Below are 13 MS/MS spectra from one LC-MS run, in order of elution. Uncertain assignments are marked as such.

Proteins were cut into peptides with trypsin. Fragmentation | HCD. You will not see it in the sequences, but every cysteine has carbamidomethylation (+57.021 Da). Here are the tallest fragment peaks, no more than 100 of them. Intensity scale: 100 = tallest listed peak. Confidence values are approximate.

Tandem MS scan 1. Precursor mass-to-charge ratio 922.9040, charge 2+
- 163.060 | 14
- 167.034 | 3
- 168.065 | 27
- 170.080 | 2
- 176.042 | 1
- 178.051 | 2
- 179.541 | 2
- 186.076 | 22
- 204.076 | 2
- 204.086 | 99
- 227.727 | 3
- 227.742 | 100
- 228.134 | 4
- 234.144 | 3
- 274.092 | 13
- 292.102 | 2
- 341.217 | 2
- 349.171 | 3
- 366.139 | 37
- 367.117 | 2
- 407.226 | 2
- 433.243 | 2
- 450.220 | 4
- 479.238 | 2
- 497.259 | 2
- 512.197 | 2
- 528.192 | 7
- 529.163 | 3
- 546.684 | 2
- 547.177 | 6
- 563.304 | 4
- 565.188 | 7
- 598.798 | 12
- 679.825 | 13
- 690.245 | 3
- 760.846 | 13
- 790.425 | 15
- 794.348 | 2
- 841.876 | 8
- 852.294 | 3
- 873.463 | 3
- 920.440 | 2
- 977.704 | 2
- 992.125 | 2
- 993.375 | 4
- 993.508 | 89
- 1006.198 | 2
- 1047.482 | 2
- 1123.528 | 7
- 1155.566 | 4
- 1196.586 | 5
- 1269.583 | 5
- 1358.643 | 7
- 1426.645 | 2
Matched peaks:
m/z 168.065: HexNAc-2H2O oxonium
m/z 186.076: HexNAc-H2O oxonium
m/z 204.086: HexNAc oxonium
m/z 228.134: b2
m/z 234.144: y2
m/z 341.217: b3
m/z 349.171: y3
m/z 366.139: HexHexNAc oxonium
m/z 450.220: y4
m/z 497.259: Y1++
m/z 528.192: Hex2HexNAc oxonium
m/z 563.304: y5
m/z 598.798: Y2++
m/z 679.825: Y3++
m/z 760.846: Y4++
m/z 790.425: Y0
m/z 841.876: Y5++
m/z 993.508: Y1
m/z 1196.586: Y2
m/z 1358.643: Y3
Shortlist: {"LNLTDSK, glycosylated (about 1054 Da of glycan, composition uncertain)": "probable, 90%"}

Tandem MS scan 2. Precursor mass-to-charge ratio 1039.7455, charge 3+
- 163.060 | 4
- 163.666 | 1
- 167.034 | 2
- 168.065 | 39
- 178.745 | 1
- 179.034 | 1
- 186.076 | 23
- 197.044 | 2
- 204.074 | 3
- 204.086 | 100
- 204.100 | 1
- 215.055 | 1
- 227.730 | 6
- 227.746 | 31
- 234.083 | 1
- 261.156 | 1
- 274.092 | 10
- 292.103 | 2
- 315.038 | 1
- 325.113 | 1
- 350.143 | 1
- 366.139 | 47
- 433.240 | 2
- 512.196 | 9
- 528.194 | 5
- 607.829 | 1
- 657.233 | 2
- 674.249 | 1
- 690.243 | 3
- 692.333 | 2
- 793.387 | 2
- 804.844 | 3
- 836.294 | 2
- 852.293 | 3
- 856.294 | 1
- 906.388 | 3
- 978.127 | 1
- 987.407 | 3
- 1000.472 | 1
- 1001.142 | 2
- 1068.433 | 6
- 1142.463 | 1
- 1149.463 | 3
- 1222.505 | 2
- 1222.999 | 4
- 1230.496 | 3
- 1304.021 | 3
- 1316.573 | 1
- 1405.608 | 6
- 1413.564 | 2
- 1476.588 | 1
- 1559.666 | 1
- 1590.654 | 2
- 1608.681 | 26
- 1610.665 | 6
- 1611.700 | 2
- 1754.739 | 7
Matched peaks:
m/z 168.065: HexNAc-2H2O oxonium
m/z 186.076: HexNAc-H2O oxonium
m/z 204.086: HexNAc oxonium
m/z 261.156: y2
m/z 366.139: HexHexNAc oxonium
m/z 433.240: y4
m/z 512.196: HexHexNAcFuc oxonium
m/z 528.194: Hex2HexNAc oxonium
m/z 692.333: y6
m/z 793.387: y7
m/z 804.844: Y1++
m/z 856.294: b7-H2O
m/z 906.388: Y2++
m/z 987.407: Y3++
m/z 1068.433: Y4++
m/z 1149.463: Y5++
m/z 1405.608: Y0
m/z 1608.681: Y1
m/z 1754.739: Y1+Fuc
Shortlist: {"DYGNYTCVATNK plus an N-glycan near 1712 Da; its composition is open": "probable, 90%"}

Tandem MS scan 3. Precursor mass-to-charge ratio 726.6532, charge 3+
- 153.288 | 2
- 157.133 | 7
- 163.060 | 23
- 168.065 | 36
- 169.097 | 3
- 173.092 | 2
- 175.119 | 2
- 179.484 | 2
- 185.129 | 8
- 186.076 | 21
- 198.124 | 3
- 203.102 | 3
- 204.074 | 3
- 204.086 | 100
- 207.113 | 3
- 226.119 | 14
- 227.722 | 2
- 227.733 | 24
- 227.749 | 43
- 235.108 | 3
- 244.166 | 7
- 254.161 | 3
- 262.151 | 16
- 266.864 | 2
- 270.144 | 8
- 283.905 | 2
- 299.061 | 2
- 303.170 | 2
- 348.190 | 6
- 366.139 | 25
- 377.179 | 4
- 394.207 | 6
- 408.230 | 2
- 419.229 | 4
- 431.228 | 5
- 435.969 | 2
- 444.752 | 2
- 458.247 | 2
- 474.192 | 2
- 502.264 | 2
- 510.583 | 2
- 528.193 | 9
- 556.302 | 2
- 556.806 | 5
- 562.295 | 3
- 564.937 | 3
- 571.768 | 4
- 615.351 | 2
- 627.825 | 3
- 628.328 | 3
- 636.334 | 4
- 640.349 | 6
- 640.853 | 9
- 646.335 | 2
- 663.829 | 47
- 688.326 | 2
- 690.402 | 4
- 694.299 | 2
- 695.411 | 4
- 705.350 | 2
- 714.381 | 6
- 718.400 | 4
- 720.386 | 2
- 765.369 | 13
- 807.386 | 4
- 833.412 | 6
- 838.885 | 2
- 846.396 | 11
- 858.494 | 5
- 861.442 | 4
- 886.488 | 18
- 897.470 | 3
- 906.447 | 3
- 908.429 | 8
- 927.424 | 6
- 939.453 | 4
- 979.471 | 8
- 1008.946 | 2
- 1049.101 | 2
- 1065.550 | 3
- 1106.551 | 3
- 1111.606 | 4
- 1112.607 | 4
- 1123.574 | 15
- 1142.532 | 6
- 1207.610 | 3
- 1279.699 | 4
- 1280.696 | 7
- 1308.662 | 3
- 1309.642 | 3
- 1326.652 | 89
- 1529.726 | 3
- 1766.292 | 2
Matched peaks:
m/z 157.133: a2
m/z 168.065: HexNAc-2H2O oxonium
m/z 173.092: int. AT
m/z 175.119: y1
m/z 185.129: b2
m/z 186.076: HexNAc-H2O oxonium
m/z 204.086: HexNAc oxonium
m/z 207.113: int. AY-CO
m/z 235.108: int. AY
m/z 262.151: y2
m/z 348.190: b3
m/z 366.139: HexHexNAc oxonium
m/z 377.179: y3
m/z 419.229: b4
m/z 474.192: y4-NH3
m/z 502.264: b5-H2O
m/z 510.583: Y2+++
m/z 528.193: Hex2HexNAc oxonium
m/z 562.295: Y0++
m/z 615.351: b6-H2O
m/z 663.829: Y1++
m/z 688.326: y6-NH3
m/z 705.350: y6
m/z 765.369: Y2++
m/z 846.396: Y3++
m/z 927.424: Y4++
m/z 939.453: y8
m/z 1123.574: Y0
m/z 1326.652: Y1
m/z 1529.726: Y2
Shortlist: {"LAYATIN[Glycan:HexNAc2Hex4]DSR": "probable, 90%"}
Monoisotopic mass: 2176.9370 Da
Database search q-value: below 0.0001
Order not fixed by the main ion series: L1-A2, T5-N7

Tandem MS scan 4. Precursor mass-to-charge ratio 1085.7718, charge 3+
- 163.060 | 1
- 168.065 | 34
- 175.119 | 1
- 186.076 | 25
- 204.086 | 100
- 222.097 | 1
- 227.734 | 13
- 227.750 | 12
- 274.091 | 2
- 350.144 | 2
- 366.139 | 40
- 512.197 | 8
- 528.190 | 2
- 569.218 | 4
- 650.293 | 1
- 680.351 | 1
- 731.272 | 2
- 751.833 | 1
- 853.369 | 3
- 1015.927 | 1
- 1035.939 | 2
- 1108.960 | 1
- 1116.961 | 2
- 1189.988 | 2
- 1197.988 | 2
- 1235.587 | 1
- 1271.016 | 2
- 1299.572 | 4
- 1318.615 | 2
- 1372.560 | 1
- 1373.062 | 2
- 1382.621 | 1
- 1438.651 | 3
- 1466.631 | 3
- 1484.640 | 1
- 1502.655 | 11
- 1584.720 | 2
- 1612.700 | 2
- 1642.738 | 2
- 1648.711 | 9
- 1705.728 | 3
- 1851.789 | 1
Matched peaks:
m/z 168.065: HexNAc-2H2O oxonium
m/z 175.119: y1
m/z 186.076: HexNAc-H2O oxonium
m/z 204.086: HexNAc oxonium
m/z 366.139: HexHexNAc oxonium
m/z 512.197: HexHexNAcFuc oxonium
m/z 528.190: Hex2HexNAc oxonium
m/z 650.293: Y0++
m/z 680.351: y5
m/z 751.833: Y1++
m/z 853.369: Y2++
m/z 1299.572: Y0
m/z 1502.655: Y1
m/z 1648.711: Y1+Fuc
m/z 1705.728: Y2
m/z 1851.789: Y2+Fuc
Shortlist: {"NATGM[Oxidation]EVGWYR carrying about 1956 Da of N-glycan of unsettled composition": "probable, 90%"}

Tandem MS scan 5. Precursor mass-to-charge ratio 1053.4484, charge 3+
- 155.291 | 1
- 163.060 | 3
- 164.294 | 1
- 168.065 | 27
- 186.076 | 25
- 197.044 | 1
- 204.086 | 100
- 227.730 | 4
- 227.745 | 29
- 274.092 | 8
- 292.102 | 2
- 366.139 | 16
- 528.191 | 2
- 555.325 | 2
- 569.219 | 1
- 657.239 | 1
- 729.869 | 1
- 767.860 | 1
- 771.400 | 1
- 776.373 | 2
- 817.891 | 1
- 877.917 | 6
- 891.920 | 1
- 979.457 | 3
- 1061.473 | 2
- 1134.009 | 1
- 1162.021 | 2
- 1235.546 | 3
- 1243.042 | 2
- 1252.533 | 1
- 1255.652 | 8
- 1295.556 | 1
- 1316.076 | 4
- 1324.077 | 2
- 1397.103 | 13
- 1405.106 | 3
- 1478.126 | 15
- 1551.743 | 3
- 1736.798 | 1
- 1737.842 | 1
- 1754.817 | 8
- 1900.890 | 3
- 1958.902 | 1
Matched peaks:
m/z 168.065: HexNAc-2H2O oxonium
m/z 186.076: HexNAc-H2O oxonium
m/z 204.086: HexNAc oxonium
m/z 366.139: HexHexNAc oxonium
m/z 528.191: Hex2HexNAc oxonium
m/z 555.325: y5
m/z 771.400: y7
m/z 776.373: Y0++
m/z 877.917: Y1++
m/z 979.457: Y2++
m/z 1235.546: b10
m/z 1551.743: Y0
m/z 1754.817: Y1
m/z 1900.890: Y1+Fuc
Shortlist: {"IQDFNYTDHTLGK with an N-glycan of about 1607 Da, composition not settled": "probable, 90%"}

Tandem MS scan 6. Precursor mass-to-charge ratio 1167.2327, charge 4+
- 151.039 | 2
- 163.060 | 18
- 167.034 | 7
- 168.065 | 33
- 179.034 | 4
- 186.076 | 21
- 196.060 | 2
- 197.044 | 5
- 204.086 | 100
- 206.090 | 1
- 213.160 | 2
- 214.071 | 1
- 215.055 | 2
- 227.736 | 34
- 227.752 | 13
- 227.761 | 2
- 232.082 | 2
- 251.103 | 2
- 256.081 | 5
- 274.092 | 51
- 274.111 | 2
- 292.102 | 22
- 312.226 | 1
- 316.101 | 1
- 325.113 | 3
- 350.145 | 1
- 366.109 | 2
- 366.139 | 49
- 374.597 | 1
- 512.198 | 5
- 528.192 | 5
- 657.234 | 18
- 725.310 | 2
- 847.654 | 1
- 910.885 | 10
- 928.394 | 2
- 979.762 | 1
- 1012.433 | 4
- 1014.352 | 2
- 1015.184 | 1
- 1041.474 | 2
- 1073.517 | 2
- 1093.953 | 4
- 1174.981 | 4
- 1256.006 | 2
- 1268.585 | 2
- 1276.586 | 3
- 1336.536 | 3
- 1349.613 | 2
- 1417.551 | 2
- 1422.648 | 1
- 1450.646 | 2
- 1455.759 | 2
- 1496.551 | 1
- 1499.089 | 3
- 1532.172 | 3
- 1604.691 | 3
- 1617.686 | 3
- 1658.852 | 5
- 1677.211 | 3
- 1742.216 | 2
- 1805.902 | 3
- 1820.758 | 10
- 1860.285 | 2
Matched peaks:
m/z 168.065: HexNAc-2H2O oxonium
m/z 186.076: HexNAc-H2O oxonium
m/z 204.086: HexNAc oxonium
m/z 213.160: b2
m/z 274.092: NeuAc-H2O oxonium
m/z 292.102: NeuAc oxonium
m/z 312.226: b3
m/z 366.139: HexHexNAc oxonium
m/z 512.198: HexHexNAcFuc oxonium
m/z 528.192: Hex2HexNAc oxonium
m/z 657.234: HexHexNAcNeuAc oxonium
m/z 1073.517: y10
m/z 1455.759: Y0
m/z 1658.852: Y1
Shortlist: {"VLVAPPSEEAN[Glycan:HexNAc6Hex6Fuc1NeuAc3]TTK": "probable, 90%"}
Monoisotopic mass: 4664.8990 Da
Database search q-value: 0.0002
Order not fixed by the main ion series: V1-L2, P5-K14

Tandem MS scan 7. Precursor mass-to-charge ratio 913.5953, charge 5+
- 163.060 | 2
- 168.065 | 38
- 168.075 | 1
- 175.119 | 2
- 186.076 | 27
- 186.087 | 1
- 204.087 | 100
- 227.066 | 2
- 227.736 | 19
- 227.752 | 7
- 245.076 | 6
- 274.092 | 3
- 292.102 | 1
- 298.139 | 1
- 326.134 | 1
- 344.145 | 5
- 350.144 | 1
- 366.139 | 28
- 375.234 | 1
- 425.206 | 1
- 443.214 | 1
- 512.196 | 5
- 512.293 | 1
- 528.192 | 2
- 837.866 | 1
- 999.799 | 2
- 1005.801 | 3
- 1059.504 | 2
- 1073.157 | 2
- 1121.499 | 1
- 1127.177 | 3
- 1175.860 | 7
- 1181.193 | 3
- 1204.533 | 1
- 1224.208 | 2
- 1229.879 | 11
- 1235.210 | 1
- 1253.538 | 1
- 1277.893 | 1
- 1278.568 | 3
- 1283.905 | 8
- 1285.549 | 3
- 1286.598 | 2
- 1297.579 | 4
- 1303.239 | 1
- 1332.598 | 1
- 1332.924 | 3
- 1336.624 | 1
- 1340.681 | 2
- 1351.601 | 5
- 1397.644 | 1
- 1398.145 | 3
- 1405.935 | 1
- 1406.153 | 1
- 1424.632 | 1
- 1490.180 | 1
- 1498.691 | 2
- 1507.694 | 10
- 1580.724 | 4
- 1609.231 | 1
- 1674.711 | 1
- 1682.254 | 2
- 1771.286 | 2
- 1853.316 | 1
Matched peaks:
m/z 168.065: HexNAc-2H2O oxonium
m/z 175.119: y1
m/z 186.076: HexNAc-H2O oxonium
m/z 204.087: HexNAc oxonium
m/z 227.066: b2-H2O
m/z 245.076: b2
m/z 326.134: b3-H2O
m/z 344.145: b3
m/z 366.139: HexHexNAc oxonium
m/z 375.234: y3
m/z 425.206: b4-H2O
m/z 443.214: b4
m/z 512.196: HexHexNAcFuc oxonium
m/z 512.293: y4
m/z 528.192: Hex2HexNAc oxonium
m/z 837.866: b14++
m/z 1073.157: Y2+++
m/z 1127.177: Y3+++
m/z 1181.193: Y4+++
m/z 1235.210: Y5+++
m/z 1406.153: Y0++
m/z 1507.694: Y1++
m/z 1580.724: Y1+Fuc++
m/z 1609.231: Y2++
m/z 1674.711: b14
m/z 1682.254: Y2+Fuc++
m/z 1771.286: Y4++
Shortlist: {"EDVVFTCQVEHDSQPAITENHTVR plus an N-glycan near 1753 Da; its composition is open": "probable, 90%"}

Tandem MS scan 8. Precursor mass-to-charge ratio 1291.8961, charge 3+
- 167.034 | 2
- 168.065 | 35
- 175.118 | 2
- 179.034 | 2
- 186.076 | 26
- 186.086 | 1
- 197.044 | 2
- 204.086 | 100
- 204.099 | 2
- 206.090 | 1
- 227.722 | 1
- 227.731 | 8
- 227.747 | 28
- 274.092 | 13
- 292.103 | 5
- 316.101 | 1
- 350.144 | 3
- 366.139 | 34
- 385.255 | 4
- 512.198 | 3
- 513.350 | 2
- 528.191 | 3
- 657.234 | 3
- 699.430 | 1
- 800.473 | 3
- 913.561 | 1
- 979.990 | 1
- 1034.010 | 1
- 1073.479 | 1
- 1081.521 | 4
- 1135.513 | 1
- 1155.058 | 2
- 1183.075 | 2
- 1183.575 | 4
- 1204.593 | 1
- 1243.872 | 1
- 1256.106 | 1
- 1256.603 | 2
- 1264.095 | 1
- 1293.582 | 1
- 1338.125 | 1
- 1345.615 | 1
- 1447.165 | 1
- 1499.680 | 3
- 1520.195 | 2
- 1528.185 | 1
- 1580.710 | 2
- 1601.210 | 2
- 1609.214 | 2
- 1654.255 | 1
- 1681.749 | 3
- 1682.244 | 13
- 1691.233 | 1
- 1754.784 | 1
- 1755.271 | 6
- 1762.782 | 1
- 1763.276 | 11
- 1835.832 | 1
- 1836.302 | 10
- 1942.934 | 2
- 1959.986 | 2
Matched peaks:
m/z 168.065: HexNAc-2H2O oxonium
m/z 175.118: y1
m/z 186.076: HexNAc-H2O oxonium
m/z 204.086: HexNAc oxonium
m/z 366.139: HexHexNAc oxonium
m/z 385.255: y3
m/z 512.198: HexHexNAcFuc oxonium
m/z 513.350: y4
m/z 528.191: Hex2HexNAc oxonium
m/z 699.430: y5
m/z 800.473: y6
m/z 913.561: y7
m/z 979.990: Y0++
m/z 1081.521: Y1++
m/z 1183.075: Y2++
m/z 1183.575: Y2++ iso1
m/z 1256.106: Y2+Fuc++
m/z 1256.603: Y2+Fuc++ iso1
m/z 1264.095: Y3++
Shortlist: {"GEGNETNNMVITWKPLR, glycosylated (about 1915 Da of glycan, composition uncertain)": "probable, 90%"}

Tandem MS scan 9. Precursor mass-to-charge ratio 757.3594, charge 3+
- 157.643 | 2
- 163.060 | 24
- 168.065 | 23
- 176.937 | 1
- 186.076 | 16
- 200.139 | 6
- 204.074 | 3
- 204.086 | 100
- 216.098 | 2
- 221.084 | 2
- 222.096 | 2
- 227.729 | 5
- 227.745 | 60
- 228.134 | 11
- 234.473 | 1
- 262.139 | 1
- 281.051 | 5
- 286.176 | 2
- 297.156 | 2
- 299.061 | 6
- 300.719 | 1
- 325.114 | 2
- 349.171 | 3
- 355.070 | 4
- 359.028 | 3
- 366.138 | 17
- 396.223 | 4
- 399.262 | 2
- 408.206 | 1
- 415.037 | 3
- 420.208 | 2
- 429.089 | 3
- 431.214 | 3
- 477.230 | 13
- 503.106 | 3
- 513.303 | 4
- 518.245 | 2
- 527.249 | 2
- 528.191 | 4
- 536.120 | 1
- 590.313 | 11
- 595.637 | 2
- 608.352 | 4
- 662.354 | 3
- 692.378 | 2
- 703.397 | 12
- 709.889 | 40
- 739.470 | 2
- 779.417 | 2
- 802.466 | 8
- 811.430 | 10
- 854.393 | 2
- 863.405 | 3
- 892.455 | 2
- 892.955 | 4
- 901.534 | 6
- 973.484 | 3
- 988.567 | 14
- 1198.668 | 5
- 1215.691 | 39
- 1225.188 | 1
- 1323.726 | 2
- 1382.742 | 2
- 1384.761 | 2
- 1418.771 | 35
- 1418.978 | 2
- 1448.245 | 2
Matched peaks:
m/z 168.065: HexNAc-2H2O oxonium
m/z 186.076: HexNAc-H2O oxonium
m/z 200.139: a2
m/z 204.086: HexNAc oxonium
m/z 216.098: int. GAS
m/z 228.134: b2
m/z 262.139: y2
m/z 286.176: int. SVV
m/z 297.156: b3-H2O
m/z 349.171: y3
m/z 366.138: HexHexNAc oxonium
m/z 396.223: b4-H2O
m/z 399.262: int. LSVV
m/z 420.208: y4
m/z 477.230: y5
m/z 513.303: b5
m/z 528.191: Hex2HexNAc oxonium
m/z 590.313: y6
m/z 608.352: Y0++
m/z 703.397: y7
m/z 709.889: Y1++
m/z 739.470: b7
m/z 802.466: y8
m/z 811.430: Y2++
m/z 892.455: Y3++
m/z 901.534: y9
m/z 973.484: Y4++
m/z 988.567: y10
m/z 1215.691: Y0
m/z 1418.771: Y1
Shortlist: {"N[Glycan:HexNAc2Hex4]LSVVILGASDK": "probable, 90%"}
Monoisotopic mass: 2269.0571 Da
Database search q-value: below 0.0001
Order not fixed by the main ion series: N1-L2, D11-K12

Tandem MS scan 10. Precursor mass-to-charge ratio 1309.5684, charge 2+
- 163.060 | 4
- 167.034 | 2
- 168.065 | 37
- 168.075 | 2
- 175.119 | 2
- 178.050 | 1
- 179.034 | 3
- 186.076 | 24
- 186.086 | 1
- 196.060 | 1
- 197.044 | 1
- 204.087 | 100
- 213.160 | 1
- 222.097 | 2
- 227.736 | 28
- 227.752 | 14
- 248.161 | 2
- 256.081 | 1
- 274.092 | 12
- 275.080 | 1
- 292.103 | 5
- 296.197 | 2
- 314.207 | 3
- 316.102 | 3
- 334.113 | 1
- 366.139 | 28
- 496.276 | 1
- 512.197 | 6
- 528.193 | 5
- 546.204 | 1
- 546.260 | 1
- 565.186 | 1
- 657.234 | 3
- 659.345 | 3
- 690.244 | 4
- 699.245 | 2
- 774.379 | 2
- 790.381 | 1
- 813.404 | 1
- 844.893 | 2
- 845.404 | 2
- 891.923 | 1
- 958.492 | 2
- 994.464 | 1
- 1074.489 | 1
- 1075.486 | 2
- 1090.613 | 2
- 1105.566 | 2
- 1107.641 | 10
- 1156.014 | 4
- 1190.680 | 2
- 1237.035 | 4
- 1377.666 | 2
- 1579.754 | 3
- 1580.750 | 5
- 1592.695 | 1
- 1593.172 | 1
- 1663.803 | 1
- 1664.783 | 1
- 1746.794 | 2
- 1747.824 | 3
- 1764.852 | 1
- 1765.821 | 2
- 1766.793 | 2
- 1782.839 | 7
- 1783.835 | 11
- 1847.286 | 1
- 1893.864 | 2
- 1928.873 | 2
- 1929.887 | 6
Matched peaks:
m/z 168.065: HexNAc-2H2O oxonium
m/z 175.119: y1
m/z 186.076: HexNAc-H2O oxonium
m/z 204.087: HexNAc oxonium
m/z 275.080: b2
m/z 334.113: a3
m/z 366.139: HexHexNAc oxonium
m/z 512.197: HexHexNAcFuc oxonium
m/z 528.193: Hex2HexNAc oxonium
m/z 546.260: y4
m/z 659.345: y5
m/z 774.379: y6
m/z 790.381: Y0++
m/z 845.404: y7
m/z 891.923: Y1++
m/z 958.492: y8
m/z 1074.489: Y3++
m/z 1105.566: y9
m/z 1579.754: Y0
m/z 1782.839: Y1
m/z 1783.835: Y1 iso1
m/z 1928.873: Y1+Fuc
Shortlist: {"NCSIFLADINQER with an N-glycan of about 1038 Da, composition not settled": "probable, 90%"}

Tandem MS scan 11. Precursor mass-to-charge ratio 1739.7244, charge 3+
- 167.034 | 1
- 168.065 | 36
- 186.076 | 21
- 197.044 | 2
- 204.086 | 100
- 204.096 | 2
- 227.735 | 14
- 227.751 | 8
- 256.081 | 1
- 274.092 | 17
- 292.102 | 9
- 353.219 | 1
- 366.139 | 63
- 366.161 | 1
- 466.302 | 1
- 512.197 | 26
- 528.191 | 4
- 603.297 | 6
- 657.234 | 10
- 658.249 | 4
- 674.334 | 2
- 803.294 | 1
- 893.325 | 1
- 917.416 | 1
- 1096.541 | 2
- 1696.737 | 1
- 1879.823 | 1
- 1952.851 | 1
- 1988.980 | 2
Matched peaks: none made
Shortlist: unknown

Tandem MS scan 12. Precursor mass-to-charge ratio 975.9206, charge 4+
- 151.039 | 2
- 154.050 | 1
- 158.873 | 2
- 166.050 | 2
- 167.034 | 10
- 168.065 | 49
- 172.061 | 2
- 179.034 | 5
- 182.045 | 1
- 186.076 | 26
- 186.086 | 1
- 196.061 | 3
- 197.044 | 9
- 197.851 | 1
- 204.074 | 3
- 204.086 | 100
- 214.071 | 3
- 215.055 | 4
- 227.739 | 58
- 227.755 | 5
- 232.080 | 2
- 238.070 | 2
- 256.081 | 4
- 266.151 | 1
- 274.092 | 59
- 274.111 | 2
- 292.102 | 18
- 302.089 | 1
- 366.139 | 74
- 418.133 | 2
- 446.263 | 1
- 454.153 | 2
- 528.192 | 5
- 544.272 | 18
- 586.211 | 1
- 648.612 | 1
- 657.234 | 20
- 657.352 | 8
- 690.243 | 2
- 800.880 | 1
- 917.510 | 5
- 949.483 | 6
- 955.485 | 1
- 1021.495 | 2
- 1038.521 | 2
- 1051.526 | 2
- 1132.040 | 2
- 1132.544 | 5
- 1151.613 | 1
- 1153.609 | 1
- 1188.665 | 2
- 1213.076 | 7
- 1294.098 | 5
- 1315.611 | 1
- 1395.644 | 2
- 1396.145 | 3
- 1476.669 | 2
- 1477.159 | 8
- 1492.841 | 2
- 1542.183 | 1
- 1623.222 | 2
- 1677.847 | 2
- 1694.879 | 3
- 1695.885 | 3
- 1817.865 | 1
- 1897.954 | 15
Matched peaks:
m/z 168.065: HexNAc-2H2O oxonium
m/z 186.076: HexNAc-H2O oxonium
m/z 186.086: int. NA
m/z 204.086: HexNAc oxonium
m/z 274.092: NeuAc-H2O oxonium
m/z 292.102: NeuAc oxonium
m/z 366.139: HexHexNAc oxonium
m/z 528.192: Hex2HexNAc oxonium
m/z 544.272: y5
m/z 657.234: HexHexNAcNeuAc oxonium
m/z 657.352: y6
m/z 917.510: y8
m/z 949.483: Y1++
m/z 1021.495: b10-NH3
m/z 1038.521: b10
m/z 1132.040: Y3++
m/z 1132.544: Y3++ iso1
m/z 1151.613: b11
m/z 1188.665: y11
m/z 1213.076: Y4++
m/z 1294.098: Y5++
m/z 1694.879: Y0
m/z 1695.885: Y0 iso1
m/z 1897.954: Y1
Shortlist: {"YTGN[Glycan:HexNAc4Hex5NeuAc2]ASALFILPDQGK with an M+1 precursor": "probable, 90%"}
Monoisotopic mass: 3898.6400 Da
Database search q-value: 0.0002
Order not fixed by the main ion series: Y1-A5, S6-L8, F9-I10, P12-K16

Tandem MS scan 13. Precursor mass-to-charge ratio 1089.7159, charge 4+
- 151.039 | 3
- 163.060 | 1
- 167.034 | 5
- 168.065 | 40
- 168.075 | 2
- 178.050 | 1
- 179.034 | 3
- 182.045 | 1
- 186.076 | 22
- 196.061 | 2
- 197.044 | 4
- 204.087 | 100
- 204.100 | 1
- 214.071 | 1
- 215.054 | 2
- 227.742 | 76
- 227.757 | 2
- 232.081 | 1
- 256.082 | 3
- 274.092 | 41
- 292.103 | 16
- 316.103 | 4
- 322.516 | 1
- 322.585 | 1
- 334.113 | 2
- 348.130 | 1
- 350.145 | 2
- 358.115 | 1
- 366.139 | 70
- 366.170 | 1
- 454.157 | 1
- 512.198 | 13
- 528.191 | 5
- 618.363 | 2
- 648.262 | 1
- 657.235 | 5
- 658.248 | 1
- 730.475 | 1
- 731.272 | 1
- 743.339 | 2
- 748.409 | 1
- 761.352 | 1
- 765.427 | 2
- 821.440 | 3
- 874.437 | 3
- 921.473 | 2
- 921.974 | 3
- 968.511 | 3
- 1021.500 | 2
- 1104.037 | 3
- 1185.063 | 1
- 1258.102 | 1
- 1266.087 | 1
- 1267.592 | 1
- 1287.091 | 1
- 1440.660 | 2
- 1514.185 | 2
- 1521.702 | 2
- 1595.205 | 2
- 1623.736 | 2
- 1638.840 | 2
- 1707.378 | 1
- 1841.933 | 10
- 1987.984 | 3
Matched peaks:
m/z 168.065: HexNAc-2H2O oxonium
m/z 186.076: HexNAc-H2O oxonium
m/z 204.087: HexNAc oxonium
m/z 274.092: NeuAc-H2O oxonium
m/z 292.103: NeuAc oxonium
m/z 366.139: HexHexNAc oxonium
m/z 512.198: HexHexNAcFuc oxonium
m/z 528.191: Hex2HexNAc oxonium
m/z 618.363: y5
m/z 648.262: b6
m/z 657.235: HexHexNAcNeuAc oxonium
m/z 743.339: b7-H2O
m/z 748.409: y6-NH3
m/z 761.352: b7
m/z 765.427: y6
m/z 874.437: b8
m/z 921.473: Y1++
m/z 921.974: Y1++ iso1
m/z 1021.500: b9
m/z 1104.037: Y3++
m/z 1185.063: Y4++
m/z 1266.087: Y5++
m/z 1638.840: Y0
m/z 1841.933: Y1
m/z 1987.984: Y1+Fuc
Shortlist: {"MTQESALIFPFLN[Glycan:HexNAc5Hex6Fuc1NeuAc2]K with an M+1 precursor": "probable, 90%"}
Monoisotopic mass: 4353.8113 Da
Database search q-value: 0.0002
Order not fixed by the main ion series: M1-A6, P10-K14